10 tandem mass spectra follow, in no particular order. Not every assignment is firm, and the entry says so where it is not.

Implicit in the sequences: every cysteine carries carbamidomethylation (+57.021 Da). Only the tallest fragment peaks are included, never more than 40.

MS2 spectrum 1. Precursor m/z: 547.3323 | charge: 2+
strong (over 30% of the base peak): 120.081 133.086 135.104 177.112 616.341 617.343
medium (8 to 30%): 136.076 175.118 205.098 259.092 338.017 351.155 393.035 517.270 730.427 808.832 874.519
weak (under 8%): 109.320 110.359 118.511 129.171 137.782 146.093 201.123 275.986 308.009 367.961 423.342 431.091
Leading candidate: unassigned

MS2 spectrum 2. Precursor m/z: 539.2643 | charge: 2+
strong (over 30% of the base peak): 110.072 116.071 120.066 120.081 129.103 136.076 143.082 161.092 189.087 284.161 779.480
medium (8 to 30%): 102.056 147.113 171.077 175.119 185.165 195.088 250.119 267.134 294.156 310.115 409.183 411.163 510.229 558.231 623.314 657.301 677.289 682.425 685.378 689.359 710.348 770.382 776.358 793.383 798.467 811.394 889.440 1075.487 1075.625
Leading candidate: unknown

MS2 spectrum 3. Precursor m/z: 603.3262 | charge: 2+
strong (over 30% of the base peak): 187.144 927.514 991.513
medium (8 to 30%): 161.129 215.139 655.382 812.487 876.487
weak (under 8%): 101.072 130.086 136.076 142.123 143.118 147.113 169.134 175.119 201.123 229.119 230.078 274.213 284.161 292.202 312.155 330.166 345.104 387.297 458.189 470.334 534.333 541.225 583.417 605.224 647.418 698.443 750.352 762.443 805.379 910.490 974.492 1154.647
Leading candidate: unknown

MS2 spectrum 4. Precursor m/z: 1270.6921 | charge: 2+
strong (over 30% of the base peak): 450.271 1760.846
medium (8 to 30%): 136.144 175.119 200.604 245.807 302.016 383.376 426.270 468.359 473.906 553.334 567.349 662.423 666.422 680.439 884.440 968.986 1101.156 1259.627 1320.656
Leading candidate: unidentified

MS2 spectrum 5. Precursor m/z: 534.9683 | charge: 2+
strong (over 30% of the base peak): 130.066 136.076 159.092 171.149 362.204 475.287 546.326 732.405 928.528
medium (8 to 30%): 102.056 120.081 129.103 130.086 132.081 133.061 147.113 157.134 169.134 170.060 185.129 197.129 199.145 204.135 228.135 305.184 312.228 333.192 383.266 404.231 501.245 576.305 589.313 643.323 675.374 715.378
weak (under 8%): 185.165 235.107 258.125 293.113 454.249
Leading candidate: no peptide assigned

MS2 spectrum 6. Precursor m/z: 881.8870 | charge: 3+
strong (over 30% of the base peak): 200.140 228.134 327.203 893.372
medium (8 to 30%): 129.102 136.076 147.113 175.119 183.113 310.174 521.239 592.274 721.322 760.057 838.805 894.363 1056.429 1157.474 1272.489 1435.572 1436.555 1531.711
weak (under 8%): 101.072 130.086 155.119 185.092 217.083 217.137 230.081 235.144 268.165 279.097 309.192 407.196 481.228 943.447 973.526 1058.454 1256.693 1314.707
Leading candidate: unassigned

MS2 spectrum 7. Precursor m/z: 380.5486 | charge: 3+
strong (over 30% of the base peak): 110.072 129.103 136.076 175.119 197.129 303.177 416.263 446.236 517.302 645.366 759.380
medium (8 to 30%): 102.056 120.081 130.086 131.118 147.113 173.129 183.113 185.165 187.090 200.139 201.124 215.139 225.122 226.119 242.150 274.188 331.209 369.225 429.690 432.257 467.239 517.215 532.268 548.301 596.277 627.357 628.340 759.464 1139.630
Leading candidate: RFYEKLQR, probability 0.90
Fragment assignments: imm(Y) at 136.076, y1 at 175.119, y3 at 416.263, y2 at 303.177, imm(E) at 102.056, imm(F) at 120.081, parent at 1139.630, b3 at 467.239, b4 at 596.277, b3-18^2 at 225.122

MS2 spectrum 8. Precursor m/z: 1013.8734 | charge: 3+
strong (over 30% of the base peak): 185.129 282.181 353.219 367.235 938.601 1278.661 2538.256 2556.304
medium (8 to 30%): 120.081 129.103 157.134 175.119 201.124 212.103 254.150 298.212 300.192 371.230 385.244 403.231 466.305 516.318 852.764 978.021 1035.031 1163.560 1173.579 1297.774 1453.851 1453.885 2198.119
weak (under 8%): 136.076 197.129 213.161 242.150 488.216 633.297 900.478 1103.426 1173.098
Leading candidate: no peptide assigned

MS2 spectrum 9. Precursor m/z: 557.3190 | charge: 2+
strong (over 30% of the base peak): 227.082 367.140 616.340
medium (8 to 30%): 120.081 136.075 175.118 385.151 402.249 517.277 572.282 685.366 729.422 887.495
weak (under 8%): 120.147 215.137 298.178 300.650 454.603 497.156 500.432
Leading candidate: none found

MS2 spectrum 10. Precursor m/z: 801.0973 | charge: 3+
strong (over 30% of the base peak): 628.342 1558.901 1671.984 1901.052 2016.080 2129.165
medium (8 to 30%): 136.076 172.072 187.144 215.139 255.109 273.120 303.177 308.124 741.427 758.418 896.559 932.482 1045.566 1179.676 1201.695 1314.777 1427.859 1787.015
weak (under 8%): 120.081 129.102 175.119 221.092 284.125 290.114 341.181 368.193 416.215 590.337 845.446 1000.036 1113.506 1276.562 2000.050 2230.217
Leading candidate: none found

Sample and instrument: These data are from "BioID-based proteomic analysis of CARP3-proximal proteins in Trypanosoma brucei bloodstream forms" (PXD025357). Sample source (organism): Trypanosoma brucei. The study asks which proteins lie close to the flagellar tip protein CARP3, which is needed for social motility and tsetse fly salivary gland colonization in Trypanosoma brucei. The protease used was trypsin. The spectra were recorded on Q Exactive. Charge deconvolution was applied to those fragments whose charge was readable.